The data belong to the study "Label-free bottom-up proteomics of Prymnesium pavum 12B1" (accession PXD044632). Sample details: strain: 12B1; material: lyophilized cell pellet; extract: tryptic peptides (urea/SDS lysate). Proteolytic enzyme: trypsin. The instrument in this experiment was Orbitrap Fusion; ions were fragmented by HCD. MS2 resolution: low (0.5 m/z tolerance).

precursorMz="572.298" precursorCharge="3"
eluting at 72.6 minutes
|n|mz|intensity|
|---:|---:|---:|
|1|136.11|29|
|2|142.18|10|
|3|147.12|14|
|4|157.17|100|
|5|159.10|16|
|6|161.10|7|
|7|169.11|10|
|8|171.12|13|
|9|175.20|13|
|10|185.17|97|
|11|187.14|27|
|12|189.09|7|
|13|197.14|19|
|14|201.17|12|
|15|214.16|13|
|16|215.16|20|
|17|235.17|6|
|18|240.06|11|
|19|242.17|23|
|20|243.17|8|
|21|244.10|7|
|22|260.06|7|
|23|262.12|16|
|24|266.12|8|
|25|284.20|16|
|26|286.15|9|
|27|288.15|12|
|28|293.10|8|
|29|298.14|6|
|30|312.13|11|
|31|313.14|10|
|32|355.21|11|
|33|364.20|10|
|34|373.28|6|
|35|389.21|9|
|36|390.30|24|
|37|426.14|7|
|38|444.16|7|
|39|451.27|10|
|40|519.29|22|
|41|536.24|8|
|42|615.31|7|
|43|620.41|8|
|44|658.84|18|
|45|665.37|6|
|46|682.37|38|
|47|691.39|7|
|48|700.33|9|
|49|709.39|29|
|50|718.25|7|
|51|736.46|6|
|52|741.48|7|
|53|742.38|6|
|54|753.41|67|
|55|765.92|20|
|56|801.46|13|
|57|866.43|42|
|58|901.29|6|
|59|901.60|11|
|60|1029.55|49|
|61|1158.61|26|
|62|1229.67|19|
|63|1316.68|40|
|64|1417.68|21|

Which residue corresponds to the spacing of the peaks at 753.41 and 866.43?
The observed gap, 113.02, agrees with the residue mass of leucine or isoleucine (L/I), 113.08.

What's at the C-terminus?
K = lysine.

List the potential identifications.
IALTSAEYLAYEKDK
Confidence: 0.99

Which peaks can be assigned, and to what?
m/z 136.11: Y immonium
m/z 147.12: y1
m/z 157.17: a2
m/z 185.17: b2
m/z 260.06: y4^2
m/z 262.12: y2
m/z 298.14: b3
m/z 373.28: y3-NH3
m/z 390.30: y3
m/z 519.29: y4
m/z 615.31: y10^2
m/z 658.84: y11^2
m/z 665.37: y5-NH3
m/z 682.37: y5
m/z 700.33: y12-H2O^2
m/z 709.39: y12^2
m/z 736.46: y6-NH3
m/z 753.41: y6
m/z 765.92: y13^2
m/z 801.46: y14^2
m/z 866.43: y7
m/z 1029.55: y8
m/z 1158.61: y9
m/z 1229.67: y10
m/z 1316.68: y11
m/z 1417.68: y12